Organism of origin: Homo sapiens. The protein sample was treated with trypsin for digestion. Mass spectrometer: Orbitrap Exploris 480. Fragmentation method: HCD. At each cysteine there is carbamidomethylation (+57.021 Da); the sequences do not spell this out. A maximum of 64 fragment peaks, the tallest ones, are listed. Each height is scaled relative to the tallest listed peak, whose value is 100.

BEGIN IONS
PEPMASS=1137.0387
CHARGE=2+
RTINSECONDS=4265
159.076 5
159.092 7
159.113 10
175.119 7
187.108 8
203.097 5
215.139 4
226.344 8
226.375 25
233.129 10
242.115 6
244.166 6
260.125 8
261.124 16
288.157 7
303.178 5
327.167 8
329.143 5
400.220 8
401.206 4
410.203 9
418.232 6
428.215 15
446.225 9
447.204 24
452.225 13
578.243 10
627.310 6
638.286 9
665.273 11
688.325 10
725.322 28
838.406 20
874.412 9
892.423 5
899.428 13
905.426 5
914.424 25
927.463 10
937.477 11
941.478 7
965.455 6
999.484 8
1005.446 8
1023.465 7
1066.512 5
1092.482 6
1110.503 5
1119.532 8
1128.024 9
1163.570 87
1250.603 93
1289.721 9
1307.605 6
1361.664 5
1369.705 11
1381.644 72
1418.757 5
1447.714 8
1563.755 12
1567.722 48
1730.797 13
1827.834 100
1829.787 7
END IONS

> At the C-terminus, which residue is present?
R = arginine.

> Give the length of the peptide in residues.
Residue count: 21.

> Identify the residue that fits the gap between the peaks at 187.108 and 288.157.
For a gap of 101.049, the match is threonine (T), with residue mass 101.048.

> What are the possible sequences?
{"SVTGTPYWMSPEVISGEGYGR": 0.90}

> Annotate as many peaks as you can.
175.119 [y1] | 452.225 [y4] | 638.286 [y6] | 725.322 [y7] | 838.406 [y8] | 937.477 [y9] | 1066.512 [y10] | 1163.570 [y11] | 1250.603 [y12] | 1381.644 [y13] | 1567.722 [y14] | 1730.797 [y15] | 1827.834 [y16] | 914.424 [y16^2+] | 187.108 [b2] | 288.157 [b3] | 446.225 [b5] | 892.423 [b8] | 1023.465 [b9] | 1110.503 [b10] | 905.426 [y16-H2O^2+] | 327.167 [b4-H2O] | 428.215 [b5-H2O] | 688.325 [b7-H2O] | 874.412 [b8-H2O] | 1005.446 [b9-H2O] | 1092.482 [b10-H2O] | 159.113 [a2] | 418.232 [a5] | 1128.024 [precursor-H2O^2+] | 159.076 [int(TG)] | 233.129 [int(PY-CO)] | 242.115 [int(TGT-H2O)] | 260.125 [int(TGT)] | 261.124 [int(PY)] | 447.204 [int(PYW)] | 578.243 [int(PYWM)] | 665.273 [int(PYWMS)] | 159.092 [W immonium]

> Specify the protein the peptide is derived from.
Mitogen-activated protein kinase kinase kinase 2 (MAP3K2, Q9Y2U5), residues 520 to 540; number of other genes with the same peptide: 1.

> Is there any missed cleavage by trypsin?
No site was missed.